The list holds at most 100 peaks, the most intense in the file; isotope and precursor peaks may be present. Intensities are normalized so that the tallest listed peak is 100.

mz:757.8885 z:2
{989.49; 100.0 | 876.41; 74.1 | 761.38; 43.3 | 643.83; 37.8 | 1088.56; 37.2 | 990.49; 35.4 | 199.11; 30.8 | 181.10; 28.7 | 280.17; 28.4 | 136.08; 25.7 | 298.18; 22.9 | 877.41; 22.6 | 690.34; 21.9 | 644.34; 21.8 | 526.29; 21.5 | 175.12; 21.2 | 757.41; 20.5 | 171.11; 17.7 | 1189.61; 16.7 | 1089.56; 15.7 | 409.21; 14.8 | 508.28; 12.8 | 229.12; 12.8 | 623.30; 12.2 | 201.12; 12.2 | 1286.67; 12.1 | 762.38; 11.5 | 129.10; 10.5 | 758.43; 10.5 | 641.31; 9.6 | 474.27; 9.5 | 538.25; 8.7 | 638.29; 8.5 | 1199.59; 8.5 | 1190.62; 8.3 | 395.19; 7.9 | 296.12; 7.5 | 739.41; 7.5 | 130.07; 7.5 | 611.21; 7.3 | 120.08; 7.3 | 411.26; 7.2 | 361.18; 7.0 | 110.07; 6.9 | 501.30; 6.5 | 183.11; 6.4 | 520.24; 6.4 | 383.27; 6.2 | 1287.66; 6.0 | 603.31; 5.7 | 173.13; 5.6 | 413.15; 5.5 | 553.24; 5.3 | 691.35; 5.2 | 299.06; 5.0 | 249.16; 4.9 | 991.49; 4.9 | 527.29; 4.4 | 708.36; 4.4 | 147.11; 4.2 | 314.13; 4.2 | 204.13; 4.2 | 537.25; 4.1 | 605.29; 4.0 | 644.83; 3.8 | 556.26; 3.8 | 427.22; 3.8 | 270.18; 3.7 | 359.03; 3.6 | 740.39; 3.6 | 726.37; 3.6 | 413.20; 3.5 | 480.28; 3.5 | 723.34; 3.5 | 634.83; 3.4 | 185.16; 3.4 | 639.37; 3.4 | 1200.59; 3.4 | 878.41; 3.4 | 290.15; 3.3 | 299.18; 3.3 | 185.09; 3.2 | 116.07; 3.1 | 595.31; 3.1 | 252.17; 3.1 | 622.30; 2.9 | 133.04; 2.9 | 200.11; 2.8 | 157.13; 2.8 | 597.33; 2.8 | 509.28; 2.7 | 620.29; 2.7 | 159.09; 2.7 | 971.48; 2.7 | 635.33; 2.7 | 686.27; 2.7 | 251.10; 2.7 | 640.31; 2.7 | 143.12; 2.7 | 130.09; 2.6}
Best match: LDPTVLDASELAN[+0.9840]R, probability 99%
Formula: C64H107N17O25
Calculated monoisotopic mass: 1513.7624 Da
Error: +0.0 ppm
Intensity explained: 70%
Order taken from the database: L1-D2
Interpreted peaks:
171.11 internal PT-28
175.12 y1
181.10 internal PT-18
199.11 internal PT
200.11 internal PT 13C
201.12 a2
229.12 b2
290.15 y2
296.12 internal DPT-18
298.18 a3
299.18 a3 13C
314.13 internal DPT
361.18 y3
409.21 b4-18
411.26 internal PTVL
413.20 internal DPTV
427.22 b4
474.27 y4
508.28 b5-18
509.28 b5-18 13C
526.29 b5
527.29 b5 13C
595.31 y11^2+
597.33 internal PTVLDA
603.31 y5
634.83 y12-18^2+
635.33 y12-18^2+ 13C
639.37 b6
643.83 y12^2+
644.34 y12^2+ 13C
644.83 y12^2+ 13C2
690.34 y6
691.35 y6 13C
761.38 y7
762.38 y7 13C
876.41 y8
877.41 y8 13C
878.41 y8 13C2
971.48 y9-18
989.49 y9
990.49 y9 13C
991.49 y9 13C2
1088.56 y10
1089.56 y10 13C
1189.61 y11
1190.62 y11 13C
1286.67 y12
1287.66 y12 13C

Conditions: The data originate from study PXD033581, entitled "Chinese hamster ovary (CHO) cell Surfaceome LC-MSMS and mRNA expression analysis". The analysed material came from Cricetulus griseus. Conditions of this sample: strain: CHO cells; material: cells; extract: cell surface capture N-glycopeptides (biotin hydrazide, streptavidin, PNGaseF release). Digest: trypsin. Instrument of acquisition: Q Exactive HF-X.